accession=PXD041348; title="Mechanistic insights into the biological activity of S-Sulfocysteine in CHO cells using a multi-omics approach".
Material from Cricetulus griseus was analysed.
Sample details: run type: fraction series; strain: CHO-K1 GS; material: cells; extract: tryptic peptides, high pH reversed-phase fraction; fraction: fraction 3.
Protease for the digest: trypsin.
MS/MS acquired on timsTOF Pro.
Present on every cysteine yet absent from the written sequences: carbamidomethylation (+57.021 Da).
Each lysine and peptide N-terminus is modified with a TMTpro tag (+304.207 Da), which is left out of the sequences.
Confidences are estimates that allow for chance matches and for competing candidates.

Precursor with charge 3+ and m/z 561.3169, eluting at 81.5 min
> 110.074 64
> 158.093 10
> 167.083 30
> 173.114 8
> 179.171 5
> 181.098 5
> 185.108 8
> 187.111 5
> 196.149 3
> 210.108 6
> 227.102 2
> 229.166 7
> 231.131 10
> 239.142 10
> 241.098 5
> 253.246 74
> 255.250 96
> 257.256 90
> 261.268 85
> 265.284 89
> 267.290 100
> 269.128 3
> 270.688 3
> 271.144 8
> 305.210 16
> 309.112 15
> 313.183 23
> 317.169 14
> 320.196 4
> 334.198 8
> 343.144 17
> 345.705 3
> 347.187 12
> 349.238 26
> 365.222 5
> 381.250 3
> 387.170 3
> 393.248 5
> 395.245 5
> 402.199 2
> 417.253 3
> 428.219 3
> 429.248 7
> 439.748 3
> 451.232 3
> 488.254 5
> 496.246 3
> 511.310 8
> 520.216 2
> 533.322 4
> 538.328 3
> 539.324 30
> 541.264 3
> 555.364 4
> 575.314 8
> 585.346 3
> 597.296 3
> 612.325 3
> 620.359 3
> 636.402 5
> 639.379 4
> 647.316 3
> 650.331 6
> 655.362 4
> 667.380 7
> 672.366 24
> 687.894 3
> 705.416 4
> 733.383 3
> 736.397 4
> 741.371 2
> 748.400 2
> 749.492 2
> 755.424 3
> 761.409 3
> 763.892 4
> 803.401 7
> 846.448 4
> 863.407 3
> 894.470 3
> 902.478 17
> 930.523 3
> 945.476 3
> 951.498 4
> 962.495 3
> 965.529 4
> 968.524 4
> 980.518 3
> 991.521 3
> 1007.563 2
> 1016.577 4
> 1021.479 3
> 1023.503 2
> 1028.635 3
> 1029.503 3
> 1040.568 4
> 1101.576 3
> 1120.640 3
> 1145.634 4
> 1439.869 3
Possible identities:
1. PHQIVMPSAIER, probability 0.70
Identified fragments: [(417.253, "y3"), (575.314, "y5"), (672.366, "y6"), (803.401, "y7"), (902.478, "y8"), (539.324, "b2"), (667.380, "b3"), (334.198, "b3++"), (158.093, "y1-NH3"), (639.379, "a3"), (110.074, "immonium H")]